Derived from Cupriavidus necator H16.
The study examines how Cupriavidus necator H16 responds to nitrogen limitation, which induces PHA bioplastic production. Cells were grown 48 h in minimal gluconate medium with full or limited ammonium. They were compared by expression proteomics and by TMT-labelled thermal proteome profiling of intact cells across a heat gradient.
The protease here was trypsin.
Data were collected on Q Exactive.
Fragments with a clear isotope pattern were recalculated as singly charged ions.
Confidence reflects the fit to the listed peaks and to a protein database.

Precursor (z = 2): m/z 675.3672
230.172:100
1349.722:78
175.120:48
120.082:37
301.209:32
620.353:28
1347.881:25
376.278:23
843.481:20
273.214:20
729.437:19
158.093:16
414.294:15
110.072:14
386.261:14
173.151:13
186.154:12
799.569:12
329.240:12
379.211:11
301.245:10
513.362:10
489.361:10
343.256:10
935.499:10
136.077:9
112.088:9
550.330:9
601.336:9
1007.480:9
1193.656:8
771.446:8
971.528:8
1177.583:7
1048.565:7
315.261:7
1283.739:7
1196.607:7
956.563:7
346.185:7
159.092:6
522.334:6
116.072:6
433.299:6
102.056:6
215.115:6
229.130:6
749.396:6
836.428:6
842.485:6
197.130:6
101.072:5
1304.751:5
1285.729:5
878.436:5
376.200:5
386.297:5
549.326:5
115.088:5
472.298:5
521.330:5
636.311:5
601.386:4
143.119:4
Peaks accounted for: 175.120 y1 +R; 379.211 y3 +FG; 636.311 y6 +GAE; 749.396 y7 +L; 878.436 y8 +E; 1007.480 y9 +E; 343.256 b1 +(tmt)-I; 472.298 b2 +E; 601.336 b3 +E; 771.446 b5 +LG; 842.485 b6 +A; 971.528 b7 +E; 158.093 y1-NH3; 215.115 y2-NH3; 315.261 a1; 1349.722 precursor; 102.056 immonium E; 112.088 immonium R-NH3; 120.082 immonium F; 230.172 tag ion
Candidate sequences:
1. (tmt)-IEELGAEFGR (99%)
Modifications: a TMT 6/10/11-plex tag on the N-terminus | Molecular formula: C57[13C]4H97N14[15N]O19 | Theoretical neutral mass: 1348.7190 Da | Matched intensity: 46% | From protein: CpaF family protein (cpaF2, Q0K4T6) | Location: 36-45 | Protein's organism: Cupriavidus necator | Measured neutral mass: 1348.720 Da | Order not shown by the fragments: F8-G9